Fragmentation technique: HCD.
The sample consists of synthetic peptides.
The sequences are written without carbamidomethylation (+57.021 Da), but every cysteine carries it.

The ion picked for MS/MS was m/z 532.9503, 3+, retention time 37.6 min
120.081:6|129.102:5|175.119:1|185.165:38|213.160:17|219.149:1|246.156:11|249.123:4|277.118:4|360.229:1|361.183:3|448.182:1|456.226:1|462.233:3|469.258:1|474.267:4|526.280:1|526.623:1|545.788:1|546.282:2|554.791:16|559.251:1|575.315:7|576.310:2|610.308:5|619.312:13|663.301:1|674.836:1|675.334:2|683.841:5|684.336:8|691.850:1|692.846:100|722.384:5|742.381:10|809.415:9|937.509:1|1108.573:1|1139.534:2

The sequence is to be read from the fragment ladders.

The 3+ precursor at m/z 532.9503 corresponds to a neutral mass of 1595.829 Da.

y series, C-terminal end first, starting from the mass of water plus a proton (19.018):
y1 175.119: +156.101 = R
y2 246.156: +71.037 = A
y3 361.183: +115.027 = D
y4 474.267: +113.084 = L/I
y5 575.315: +101.048 = T
y6 722.384: +147.069 = F
y7 809.415: +87.031 = S
y8 937.509: +128.094 = K
y10 1108.573: +171.064 = a gap that may be G + N (this step gives no order)
The gap from the last y ion to the whole peptide (MH+) is 488.26, which corresponds to residues left unassigned

Reading from the N-terminal end, the b series starts at a proton (1.007):
b2 213.160: +212.153 = a gap that may be L/I + V (this step gives no order)
b3 360.229: +147.069 = F

Across the two ladders, b 360.229 to the complement of y 1108.573: 129.04 = E

Reading, N- to C-terminus: [212.153]FE[171.064]KSFTLDAR (unresolved stretches are given as masses). Mass does not tell L from I, so L stands for either.

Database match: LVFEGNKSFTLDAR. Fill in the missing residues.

LV weighs 212.152, for the gap of 212.153.
GN weighs 171.064, for the gap of 171.064.
Calculated mass 1595.831 Da; observed 1595.829 Da.

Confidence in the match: very strong
Interpreted peaks: 120.081 [imm(F)] | 175.119 [y(1)] | 185.165 [a(2)] | 213.160 [b(2)] | 246.156 [y(2)] | 249.123 [internal FT] | 277.118 [internal FE] | 360.229 [b(3)] | 361.183 [y(3)] | 448.182 [internal FEGN] | 462.233 [y(12)+++] | 469.258 [y(8)++] | 474.267 [y(4)] | 526.280 [y(9)++] | 545.788 [y(10)-H2O++] | 554.791 [y(10)++] | 575.315 [y(5)] | 610.308 [y(11)-H2O++] | 619.312 [y(11)++] | 683.841 [y(12)-H2O++] | 684.336 [y(12)-NH3++] | 692.846 [y(12)++] | 722.384 [y(6)] | 742.381 [y(13)++] | 809.415 [y(7)] | 937.509 [y(8)] | 1108.573 [y(10)]